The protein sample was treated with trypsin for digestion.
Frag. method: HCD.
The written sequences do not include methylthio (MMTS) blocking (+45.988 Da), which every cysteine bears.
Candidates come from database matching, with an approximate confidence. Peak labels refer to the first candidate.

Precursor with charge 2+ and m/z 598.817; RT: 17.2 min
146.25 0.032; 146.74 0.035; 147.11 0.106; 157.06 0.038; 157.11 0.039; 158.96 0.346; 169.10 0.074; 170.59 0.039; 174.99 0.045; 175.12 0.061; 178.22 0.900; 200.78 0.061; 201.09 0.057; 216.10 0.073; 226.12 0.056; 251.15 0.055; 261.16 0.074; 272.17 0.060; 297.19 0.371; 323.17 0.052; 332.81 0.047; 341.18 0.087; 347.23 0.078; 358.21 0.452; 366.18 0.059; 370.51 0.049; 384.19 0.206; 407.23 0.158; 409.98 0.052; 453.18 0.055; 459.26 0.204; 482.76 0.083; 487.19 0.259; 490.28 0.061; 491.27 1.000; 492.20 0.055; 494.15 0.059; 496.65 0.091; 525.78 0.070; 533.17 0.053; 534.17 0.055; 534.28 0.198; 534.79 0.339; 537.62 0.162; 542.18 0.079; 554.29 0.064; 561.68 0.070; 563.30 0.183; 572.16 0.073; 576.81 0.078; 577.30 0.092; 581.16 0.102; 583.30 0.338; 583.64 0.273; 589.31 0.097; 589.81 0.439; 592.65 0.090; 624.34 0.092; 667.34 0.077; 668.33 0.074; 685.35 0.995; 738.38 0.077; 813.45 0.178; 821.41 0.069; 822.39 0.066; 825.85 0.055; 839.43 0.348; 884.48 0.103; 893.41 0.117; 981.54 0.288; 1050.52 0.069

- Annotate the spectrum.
  147.11 is y1, 261.16 is y2, 358.21 is y3, 459.26 is y4, 685.35 is y6, 813.45 is y7, 407.23 is y7²⁺, 884.48 is y8, 981.54 is y9, 491.27 is y9²⁺, 534.79 is y10²⁺, 563.30 is y11²⁺, 216.10 is b3, 384.19 is b5, 738.38 is b8, 839.43 is b9, 1050.52 is b11, 341.18 is y3-NH3, 667.34 is y6-H2O, 668.33 is y6-NH3, 482.76 is y9-NH3²⁺, 525.78 is y10-H2O²⁺, 554.29 is y11-H2O²⁺, 366.18 is b5-H2O, 821.41 is b9-H2O, 589.81 is parent-H2O²⁺, 169.10 is internal PA, 297.19 is internal PAK, 624.34 is internal PAKPET

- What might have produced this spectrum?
  1) AGSPAKPETPNK (prob. 0.99)

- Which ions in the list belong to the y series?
  y1, y2, y3, y4, y6, y7, y8, y9, y10 and y11.

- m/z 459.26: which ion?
  m/z 459.26 is y4: the last 4 residues (TPNK), charge 1+.

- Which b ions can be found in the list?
  b3, b5, b8, b9 and b11.

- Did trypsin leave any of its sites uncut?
  It has none.